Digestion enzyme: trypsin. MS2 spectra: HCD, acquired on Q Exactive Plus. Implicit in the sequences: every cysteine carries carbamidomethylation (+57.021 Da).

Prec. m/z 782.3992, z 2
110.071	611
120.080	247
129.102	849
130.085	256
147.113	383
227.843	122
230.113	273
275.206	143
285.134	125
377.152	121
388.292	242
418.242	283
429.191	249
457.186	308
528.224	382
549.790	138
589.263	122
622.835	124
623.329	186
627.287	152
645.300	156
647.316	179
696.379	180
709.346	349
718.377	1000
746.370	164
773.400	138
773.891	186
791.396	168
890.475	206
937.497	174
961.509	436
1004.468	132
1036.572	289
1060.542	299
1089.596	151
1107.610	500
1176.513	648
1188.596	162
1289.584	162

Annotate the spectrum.
147.11: y1
275.21: y2
388.29: y3
937.50: y7
1036.57: y8
1107.61: y9
622.84: y10++
696.38: y11++
457.19: b4
528.22: b5
627.29: b6
1176.51: b10
1289.58: b11
645.30: b11++
709.35: b12++
129.10: y1-H2O
130.09: y1-NH3
1089.60: y9-H2O
429.19: a4
773.40: parent-H2O++
773.89: parent-NH3++
285.13: int FH
110.07: imm H
120.08: imm F

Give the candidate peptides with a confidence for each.
GN(deam)FHAVYRDDLKK
Probability correct: 0.98

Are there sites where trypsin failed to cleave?
It contains 2, located after R8 and K12.

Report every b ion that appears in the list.
b4, b5, b6, b10, b11 and b12.

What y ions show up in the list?
y1, y2, y3, y7, y8, y9, y10 and y11.

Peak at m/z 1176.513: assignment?
You are looking at b10 at m/z 1176.513, which corresponds to the first 10 residues (GNFHAVYRDD), charge 1+.